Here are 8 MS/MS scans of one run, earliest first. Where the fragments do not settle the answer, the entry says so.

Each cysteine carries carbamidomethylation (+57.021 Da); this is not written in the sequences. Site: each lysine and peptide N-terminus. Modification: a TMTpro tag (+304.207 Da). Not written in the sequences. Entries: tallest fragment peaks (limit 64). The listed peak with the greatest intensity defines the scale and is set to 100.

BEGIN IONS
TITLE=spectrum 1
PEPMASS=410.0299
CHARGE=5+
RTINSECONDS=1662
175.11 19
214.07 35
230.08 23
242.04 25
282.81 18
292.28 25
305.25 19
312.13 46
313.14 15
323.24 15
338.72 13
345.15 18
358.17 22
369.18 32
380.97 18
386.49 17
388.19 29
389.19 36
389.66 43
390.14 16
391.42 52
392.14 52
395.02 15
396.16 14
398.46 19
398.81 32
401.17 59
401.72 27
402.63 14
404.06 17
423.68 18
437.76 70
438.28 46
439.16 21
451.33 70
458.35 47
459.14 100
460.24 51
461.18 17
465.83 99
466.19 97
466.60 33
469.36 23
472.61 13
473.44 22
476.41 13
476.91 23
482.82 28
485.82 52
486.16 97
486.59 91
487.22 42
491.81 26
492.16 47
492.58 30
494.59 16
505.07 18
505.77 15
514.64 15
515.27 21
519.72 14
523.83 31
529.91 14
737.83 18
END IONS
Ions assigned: 175.11 is y1 | 312.13 is y2 | 459.14 is y3 | 505.07 is y8^2+ | 391.42 is y9^3+ | 437.76 is b2^2+ | 492.16 is b7^3+
Interpretation: KHYYDGTIFHR selected as M+1
Match probability: 0.95
Molecular formula: C83[13C]14H143N21[15N]4O23
Cleavages seen: 6 of 10
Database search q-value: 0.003
Organism: Homo sapiens

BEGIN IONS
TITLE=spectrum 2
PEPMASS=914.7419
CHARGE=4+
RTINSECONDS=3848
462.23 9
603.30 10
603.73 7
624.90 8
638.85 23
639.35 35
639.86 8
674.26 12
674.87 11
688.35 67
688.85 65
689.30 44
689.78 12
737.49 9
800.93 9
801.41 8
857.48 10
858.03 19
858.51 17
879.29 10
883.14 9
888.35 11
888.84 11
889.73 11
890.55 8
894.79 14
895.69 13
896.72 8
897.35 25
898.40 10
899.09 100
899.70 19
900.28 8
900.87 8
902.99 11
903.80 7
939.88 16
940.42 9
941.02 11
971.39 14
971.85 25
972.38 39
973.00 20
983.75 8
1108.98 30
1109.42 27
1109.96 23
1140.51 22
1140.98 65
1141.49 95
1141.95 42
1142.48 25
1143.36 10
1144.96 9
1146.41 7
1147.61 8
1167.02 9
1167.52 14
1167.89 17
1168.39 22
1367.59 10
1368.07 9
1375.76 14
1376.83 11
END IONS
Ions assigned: 971.85 is y18^2+ | 1140.98 is y21^2+ | 879.29 is y25^3+ | 462.23 is b2^2+ | 603.30 is b5^2+ | 639.35 is b6^2+ | 1375.76 is b7 | 688.35 is b7^2+ | 800.93 is b9^2+ | 857.48 is b10^2+ | 1168.39 is b17^2+ | 940.42 is y8-NH3 | 1376.83 is b7 M+1
Interpretation: KWPQGAVPQLPPSAPATSEM[+15.9949]TTTPERPR selected as M+1
Match probability: 0.40

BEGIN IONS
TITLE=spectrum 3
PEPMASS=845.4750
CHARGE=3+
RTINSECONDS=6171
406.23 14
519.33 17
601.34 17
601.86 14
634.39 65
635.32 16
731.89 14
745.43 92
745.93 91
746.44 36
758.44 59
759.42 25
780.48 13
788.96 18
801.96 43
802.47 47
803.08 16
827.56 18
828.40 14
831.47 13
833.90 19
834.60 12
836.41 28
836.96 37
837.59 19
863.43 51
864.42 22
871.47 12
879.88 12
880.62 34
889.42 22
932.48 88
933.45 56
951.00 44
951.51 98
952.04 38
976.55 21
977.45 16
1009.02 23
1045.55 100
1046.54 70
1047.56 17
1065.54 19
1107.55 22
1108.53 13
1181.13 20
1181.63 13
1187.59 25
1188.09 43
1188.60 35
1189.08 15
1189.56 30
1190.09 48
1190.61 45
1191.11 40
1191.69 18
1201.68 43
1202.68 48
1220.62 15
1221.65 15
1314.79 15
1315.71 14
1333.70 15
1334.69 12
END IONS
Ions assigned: 406.23 is b1 | 780.48 is b12^2+ | 836.96 is b13^2+
Interpretation: TNLLQTVGSLEVLILSSCGLL
Match probability: 0.45

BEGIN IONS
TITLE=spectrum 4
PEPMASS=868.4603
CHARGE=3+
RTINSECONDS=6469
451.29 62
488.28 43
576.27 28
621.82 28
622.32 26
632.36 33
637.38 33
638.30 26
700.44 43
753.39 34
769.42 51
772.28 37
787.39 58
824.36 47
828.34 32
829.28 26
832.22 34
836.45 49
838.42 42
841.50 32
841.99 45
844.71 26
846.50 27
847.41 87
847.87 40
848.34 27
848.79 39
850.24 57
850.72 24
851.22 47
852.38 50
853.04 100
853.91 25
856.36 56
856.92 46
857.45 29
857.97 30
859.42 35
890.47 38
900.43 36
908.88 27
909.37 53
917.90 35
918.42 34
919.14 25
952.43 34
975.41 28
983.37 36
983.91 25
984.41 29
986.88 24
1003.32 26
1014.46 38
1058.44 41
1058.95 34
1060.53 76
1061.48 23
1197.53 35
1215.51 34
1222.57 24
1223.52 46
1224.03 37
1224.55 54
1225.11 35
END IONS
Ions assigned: 488.28 is y4 | 700.44 is y6 | 787.39 is y7 | 900.43 is y8 | 1060.53 is y9 | 1197.53 is y10 | 1014.46 is y18^2+ | 576.27 is b3 | 890.47 is b6 | 772.28 is b12^2+ | 852.38 is b13^2+ | 908.88 is b14^2+ | 952.43 is b15^2+ | 1058.44 is b17^2+ | 1061.48 is y9 M+1
Interpretation: SLASLNLSGCVHCLSPDSLLR
Match probability: 0.99
Molecular formula: C104[13C]7H188N30[15N]2O35S2
Cleavages seen: 8 of 20
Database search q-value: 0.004
Organism: Homo sapiens

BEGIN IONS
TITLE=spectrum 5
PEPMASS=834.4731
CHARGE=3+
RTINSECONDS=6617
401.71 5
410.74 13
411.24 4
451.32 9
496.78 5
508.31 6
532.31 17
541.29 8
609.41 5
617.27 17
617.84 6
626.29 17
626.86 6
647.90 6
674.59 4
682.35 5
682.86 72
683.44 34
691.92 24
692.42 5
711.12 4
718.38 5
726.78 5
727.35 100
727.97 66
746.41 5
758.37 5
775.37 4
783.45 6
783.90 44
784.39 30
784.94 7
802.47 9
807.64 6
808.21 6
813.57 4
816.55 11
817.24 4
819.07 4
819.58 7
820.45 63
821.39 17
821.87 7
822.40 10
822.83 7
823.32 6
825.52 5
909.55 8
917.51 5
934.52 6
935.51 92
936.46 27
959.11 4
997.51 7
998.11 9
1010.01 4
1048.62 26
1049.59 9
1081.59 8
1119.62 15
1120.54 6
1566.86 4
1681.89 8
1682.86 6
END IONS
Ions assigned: nothing assigned
Interpretation: unassigned

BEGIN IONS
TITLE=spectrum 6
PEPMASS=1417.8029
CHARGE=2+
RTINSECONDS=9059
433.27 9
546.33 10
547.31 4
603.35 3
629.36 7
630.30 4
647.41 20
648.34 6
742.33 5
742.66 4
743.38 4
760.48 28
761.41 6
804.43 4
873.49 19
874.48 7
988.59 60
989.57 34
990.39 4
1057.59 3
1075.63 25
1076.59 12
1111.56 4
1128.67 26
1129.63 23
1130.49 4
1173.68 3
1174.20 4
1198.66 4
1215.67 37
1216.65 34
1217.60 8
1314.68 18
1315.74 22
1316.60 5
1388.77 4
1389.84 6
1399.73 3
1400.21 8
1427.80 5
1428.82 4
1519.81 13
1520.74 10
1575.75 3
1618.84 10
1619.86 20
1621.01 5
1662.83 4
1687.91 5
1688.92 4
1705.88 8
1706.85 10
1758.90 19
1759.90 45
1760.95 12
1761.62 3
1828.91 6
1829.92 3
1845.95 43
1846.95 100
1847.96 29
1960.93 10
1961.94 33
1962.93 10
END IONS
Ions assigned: 804.43 is y8 | 1128.67 is y11 | 1215.67 is y12 | 1314.68 is y13 | 1427.80 is y14 | 1758.90 is y17 | 1845.95 is y18 | 1960.93 is y19 | 433.27 is b1 | 546.33 is b2 | 647.41 is b3 | 760.48 is b4 | 873.49 is b5 | 988.59 is b6 | 1075.63 is b7 | 1519.81 is b11 | 1618.84 is b12 | 1705.88 is b13 | 1111.56 is y11-NH3 | 1198.66 is y12-NH3 | 1828.91 is y18-NH3 | 629.36 is b3-H2O | 742.33 is b4-H2O | 1057.59 is b7-H2O | 1388.77 is b10-H2O | 1389.84 is b10-NH3 | 1687.91 is b13-H2O | 547.31 is b2 M+1 | 648.34 is b3 M+1 | 761.41 is b4 M+1 | 874.48 is b5 M+1 | 989.57 is b6 M+1 | 1076.59 is b7 M+1 | 1129.63 is y11 M+1 | 1216.65 is y12 M+1 | 1428.82 is y14 M+1 | 1520.74 is b11 M+1 | 1706.85 is b13 M+1 | 1829.92 is y18-NH3 M+1
Interpretation: QITIIDSPSFIVSPLNSSSALALR selected as M+1
Match probability: 0.95
Molecular formula: C121[13C]7H214N30[15N]2O39
Cleavages seen: 12 of 23
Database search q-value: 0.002
Organism: Homo sapiens

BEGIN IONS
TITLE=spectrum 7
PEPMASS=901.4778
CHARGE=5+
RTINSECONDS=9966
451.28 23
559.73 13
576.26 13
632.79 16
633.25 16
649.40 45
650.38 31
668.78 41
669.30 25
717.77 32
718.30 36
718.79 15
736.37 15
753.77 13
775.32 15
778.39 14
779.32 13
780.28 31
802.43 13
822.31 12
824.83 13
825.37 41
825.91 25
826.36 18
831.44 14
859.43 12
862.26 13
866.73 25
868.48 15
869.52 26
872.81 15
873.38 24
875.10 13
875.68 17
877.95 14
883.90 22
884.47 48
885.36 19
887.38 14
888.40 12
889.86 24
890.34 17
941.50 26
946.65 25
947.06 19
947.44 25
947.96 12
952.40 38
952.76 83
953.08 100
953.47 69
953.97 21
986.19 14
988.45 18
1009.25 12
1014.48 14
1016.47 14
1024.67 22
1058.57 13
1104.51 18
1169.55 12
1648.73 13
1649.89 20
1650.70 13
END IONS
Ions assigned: 451.28 is y1 | 649.40 is y3 | 736.37 is y4 | 1169.55 is y19^2+ | 952.40 is y23^3+ | 576.26 is b3 | 887.38 is b6 | 988.45 is b7 | 1648.73 is b13 | 831.44 is y5-H2O | 869.52 is b6-H2O
Interpretation: AAEPTLTFEAVDVPM[+15.9949]LCPPLPWTSPHSGAFLLSPTK selected as M+1
Match probability: 0.85
Molecular formula: C195[13C]14H323N43[15N]4O58S2
Cleavages seen: 8 of 35
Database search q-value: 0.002
Organism: Homo sapiens

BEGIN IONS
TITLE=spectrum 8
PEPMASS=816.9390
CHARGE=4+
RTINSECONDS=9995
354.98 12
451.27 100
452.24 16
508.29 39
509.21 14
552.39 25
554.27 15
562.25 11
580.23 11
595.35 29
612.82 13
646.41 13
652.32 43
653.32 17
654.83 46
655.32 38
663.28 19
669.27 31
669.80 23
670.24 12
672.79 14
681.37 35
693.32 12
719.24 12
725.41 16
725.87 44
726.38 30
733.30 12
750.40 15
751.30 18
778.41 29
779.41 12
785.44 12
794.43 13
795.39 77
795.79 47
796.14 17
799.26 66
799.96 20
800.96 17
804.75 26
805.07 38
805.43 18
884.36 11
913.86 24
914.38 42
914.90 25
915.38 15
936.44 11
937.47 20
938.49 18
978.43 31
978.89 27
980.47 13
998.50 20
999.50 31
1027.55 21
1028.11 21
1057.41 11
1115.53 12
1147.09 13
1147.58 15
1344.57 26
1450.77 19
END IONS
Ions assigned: 451.27 is y1 | 508.29 is y2 | 595.35 is y3 | 652.32 is y4 | 751.30 is y5 | 978.43 is y17^2+ | 562.25 is b2 | 733.30 is b4 | 937.47 is b6 | 654.83 is b10^2+ | 914.90 is b15^2+ | 1027.55 is b17^2+ | 980.47 is y7-NH3 | 452.24 is y1 M+1 | 509.21 is y2 M+1 | 653.32 is y4 M+1
Interpretation: AWNGGFSGNLEGEGFILGGVFVVGSGK selected as M+1
Match probability: 0.90
Molecular formula: C138[13C]14H229N33[15N]4O42
Cleavages seen: 11 of 26
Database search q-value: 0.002
Organism: Homo sapiens

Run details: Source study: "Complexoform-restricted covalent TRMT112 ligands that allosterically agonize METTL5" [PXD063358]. Species sampled: Homo sapiens. Experimental condition: strain: Ramos; material: cells; extract: streptavidin enrichment of probe-labelled proteins (protein-directed ABPP); method: TMT multiplex, MS3, Orbitrap; multiplexed conditions: DMSO or competitors FWG-1A, FWG-1B, FWG-2A, FWG-2B (50 µM, 3 h) followed by alkyne probes FWG-3A, FWG-3B, FWG-4A, FWG-4B (10 µM, 1 h); fraction: 10. The enzyme used for digestion was trypsin. Fragmentation type: CID. The fragment scans are low resolution (about ±0.5 m/z).